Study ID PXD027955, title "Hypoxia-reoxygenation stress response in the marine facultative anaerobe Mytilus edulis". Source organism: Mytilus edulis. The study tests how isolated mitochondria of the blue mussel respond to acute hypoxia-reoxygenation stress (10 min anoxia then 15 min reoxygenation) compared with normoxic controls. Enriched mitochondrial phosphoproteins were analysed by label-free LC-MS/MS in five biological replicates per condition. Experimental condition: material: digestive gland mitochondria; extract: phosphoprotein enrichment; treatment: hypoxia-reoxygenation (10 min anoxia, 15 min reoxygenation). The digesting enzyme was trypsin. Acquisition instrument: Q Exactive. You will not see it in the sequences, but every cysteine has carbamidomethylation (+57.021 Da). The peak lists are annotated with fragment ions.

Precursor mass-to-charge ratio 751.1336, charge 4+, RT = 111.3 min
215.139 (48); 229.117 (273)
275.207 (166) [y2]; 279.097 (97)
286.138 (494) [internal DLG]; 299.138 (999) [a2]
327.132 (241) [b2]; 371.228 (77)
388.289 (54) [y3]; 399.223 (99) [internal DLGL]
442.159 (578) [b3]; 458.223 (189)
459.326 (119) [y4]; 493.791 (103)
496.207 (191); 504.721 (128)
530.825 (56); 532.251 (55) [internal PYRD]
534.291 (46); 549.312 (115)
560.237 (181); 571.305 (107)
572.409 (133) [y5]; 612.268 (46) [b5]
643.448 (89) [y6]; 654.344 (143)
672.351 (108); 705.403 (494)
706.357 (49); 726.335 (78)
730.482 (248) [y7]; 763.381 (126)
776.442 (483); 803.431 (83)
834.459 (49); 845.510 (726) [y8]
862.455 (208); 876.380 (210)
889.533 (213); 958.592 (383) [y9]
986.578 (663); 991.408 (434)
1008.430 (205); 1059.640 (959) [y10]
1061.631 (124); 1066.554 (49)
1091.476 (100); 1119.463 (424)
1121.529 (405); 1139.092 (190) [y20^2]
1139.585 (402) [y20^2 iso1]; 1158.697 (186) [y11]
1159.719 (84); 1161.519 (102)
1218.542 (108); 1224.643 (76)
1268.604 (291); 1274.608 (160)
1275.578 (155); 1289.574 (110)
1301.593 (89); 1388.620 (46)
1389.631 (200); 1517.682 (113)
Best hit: YYDLGLPYRDQTDDQVTIDSALAIKK
Confidence: firm
Other contenders: none in contention
Chemical formula: C134H209N33O45; Monoisotopic mass: 3000.5080 Da; Mass error: -0.9 ppm; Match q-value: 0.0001; Organism: Mytilus edulis